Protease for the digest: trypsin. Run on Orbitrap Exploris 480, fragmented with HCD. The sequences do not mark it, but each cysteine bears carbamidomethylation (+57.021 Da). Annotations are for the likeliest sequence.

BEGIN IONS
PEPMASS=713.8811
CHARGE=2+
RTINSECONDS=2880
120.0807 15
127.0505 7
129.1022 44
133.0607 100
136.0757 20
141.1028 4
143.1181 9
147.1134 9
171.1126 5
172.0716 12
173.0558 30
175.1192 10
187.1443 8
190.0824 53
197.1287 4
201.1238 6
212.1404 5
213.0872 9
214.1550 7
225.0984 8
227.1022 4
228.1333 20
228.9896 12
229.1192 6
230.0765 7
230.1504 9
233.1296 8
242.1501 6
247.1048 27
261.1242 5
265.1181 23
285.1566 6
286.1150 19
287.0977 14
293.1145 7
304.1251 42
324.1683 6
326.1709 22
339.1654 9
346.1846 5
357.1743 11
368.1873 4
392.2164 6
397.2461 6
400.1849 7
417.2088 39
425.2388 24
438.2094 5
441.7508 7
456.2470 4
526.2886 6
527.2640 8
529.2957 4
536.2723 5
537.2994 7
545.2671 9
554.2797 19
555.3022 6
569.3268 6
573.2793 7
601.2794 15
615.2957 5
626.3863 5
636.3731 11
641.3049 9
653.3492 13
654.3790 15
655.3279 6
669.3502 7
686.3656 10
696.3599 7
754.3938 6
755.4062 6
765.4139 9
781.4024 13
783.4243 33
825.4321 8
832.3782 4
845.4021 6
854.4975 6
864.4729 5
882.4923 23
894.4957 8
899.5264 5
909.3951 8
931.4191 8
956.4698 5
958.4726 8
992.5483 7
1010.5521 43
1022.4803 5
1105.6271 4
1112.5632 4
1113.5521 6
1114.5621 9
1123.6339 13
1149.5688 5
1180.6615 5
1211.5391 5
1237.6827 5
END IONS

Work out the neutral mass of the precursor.
Neutral mass: 1425.748 Da; formula: (m/z − 1.00728) × 2.

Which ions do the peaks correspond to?
133.0607 → y1
190.0824 → y2
247.1048 → y3
304.1251 → y4
417.2088 → y5
545.2671 → y6
230.1504 → b2
654.3790 → b6
783.4243 → b7
392.2164 → b7^2
882.4923 → b8
441.7508 → b8^2
1010.5521 → b9
1123.6339 → b10
1180.6615 → b11
1237.6827 → b12
172.0716 → y2-H2O
173.0558 → y2-NH3
230.0765 → y3-NH3
286.1150 → y4-H2O
287.0977 → y4-NH3
400.1849 → y5-NH3
212.1404 → b2-H2O
537.2994 → b5-H2O
636.3731 → b6-H2O
765.4139 → b7-H2O
992.5483 → b9-H2O
1105.6271 → b10-H2O
626.3863 → a6
854.4975 → a8
143.1181 → internal-IG-CO
171.1126 → internal-IG
201.1238 → internal-DI-CO
213.0872 → internal-PD
214.1550 → internal-QI-CO
228.1333 → internal-VQ
229.1192 → internal-DI
242.1501 → internal-QI
285.1566 → internal-IGGG
326.1709 → internal-PDI
339.1654 → internal-EVQ-H2O
357.1743 → internal-EVQ
425.2388 → internal-PDIV
456.2470 → internal-VEVQ
554.2797 → internal-PDIVE
653.3492 → internal-PDIVEV

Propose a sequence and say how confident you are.
KTPDIVEVQIGGGN
Reliability: 99%

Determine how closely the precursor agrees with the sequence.
Calc. m/z 713.8805, error +0.9 ppm.

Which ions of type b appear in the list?
b2, b6, b7, b8, b9, b10, b11 and b12.

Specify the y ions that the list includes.
y1, y2, y3, y4, y5 and y6.

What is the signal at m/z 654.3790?
The ion observed at m/z 654.3790 is b6. It represents the first 6 residues (KTPDIV), charge 1+.